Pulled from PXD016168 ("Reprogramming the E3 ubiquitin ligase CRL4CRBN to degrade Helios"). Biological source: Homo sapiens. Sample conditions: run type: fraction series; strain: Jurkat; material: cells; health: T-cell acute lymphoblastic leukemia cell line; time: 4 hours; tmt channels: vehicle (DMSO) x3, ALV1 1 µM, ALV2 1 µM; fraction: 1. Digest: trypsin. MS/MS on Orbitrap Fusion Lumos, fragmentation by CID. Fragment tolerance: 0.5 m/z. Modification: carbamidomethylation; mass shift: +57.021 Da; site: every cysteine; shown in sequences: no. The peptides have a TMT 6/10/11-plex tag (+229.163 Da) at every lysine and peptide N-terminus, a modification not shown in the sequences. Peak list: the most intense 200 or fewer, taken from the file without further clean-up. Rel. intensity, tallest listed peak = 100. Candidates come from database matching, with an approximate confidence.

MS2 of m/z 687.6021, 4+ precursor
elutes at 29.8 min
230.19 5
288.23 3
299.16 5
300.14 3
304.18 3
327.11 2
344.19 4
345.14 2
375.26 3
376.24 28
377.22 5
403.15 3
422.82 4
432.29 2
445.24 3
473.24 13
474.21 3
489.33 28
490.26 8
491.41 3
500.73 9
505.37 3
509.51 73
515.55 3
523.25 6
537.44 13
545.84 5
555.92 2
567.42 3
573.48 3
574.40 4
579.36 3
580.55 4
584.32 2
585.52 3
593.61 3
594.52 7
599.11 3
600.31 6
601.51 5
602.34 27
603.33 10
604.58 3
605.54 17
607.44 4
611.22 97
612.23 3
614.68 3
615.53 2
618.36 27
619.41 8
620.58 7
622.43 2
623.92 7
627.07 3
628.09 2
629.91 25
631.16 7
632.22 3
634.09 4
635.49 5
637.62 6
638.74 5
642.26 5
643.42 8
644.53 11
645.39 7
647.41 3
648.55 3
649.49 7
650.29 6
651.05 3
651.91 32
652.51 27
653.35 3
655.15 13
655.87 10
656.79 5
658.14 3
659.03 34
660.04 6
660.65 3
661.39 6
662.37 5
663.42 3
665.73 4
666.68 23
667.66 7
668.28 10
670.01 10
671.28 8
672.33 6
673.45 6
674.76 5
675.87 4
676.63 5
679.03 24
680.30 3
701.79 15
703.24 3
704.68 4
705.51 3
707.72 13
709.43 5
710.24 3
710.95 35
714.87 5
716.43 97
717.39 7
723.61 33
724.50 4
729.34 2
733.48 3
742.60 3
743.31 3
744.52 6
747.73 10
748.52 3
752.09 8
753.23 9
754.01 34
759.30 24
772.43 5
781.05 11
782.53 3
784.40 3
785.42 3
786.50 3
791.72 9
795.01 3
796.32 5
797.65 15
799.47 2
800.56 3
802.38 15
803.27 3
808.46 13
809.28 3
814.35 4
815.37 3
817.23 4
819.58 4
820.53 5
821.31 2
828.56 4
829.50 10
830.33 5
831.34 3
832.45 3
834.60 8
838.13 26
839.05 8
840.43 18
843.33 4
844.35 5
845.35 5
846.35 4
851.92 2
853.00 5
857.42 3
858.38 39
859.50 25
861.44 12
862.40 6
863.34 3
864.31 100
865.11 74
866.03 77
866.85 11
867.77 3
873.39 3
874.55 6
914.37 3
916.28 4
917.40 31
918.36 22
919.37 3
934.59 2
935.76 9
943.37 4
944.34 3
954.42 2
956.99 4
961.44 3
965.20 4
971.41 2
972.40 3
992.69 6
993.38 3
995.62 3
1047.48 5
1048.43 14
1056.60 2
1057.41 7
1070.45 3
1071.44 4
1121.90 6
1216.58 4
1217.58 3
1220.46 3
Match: NEESLDRNEEGLDRNEEIK
ID confidence: near certain
Modified residues: only the fixed ones
Chemical formula: C107[13C]8H189N31[15N]2O44
Theoretical neutral mass: 2746.3775 Da
Share of listed intensity explained: 45%
Cleavages seen: 16 of 18
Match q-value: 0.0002
Species: Homo sapiens
Order not fixed by the main ion series: S4-L5, N15-E16
Explained peaks: 376.24 y_1, 489.33 y_2, 618.36 y_3, 861.44 y_5, 509.51 y_6(2+), 651.91 y_9(2+), 716.43 y_10(2+), 781.05 y_11(2+), 838.13 y_12(2+), 611.22 y_13(3+), 759.30 y_17(3+), 344.19 b_1, 473.24 b_2, 602.34 b_3, 802.38 b_5, 917.40 b_6, 537.44 b_7(2+), 659.03 b_9(2+), 723.61 b_10(2+), 752.09 b_11(2+), 808.46 b_12(2+), 866.03 b_13(2+), 629.91 b_14(3+), 710.95 b_16(3+), 754.01 b_17(3+), 377.22 y_1 iso1, 474.21 b_2 iso1, 490.26 y_2 iso1, 603.33 b_3 iso1, 619.41 y_3 iso1, 803.27 b_5 iso1, 862.40 y_5 iso1, 918.36 b_6 iso1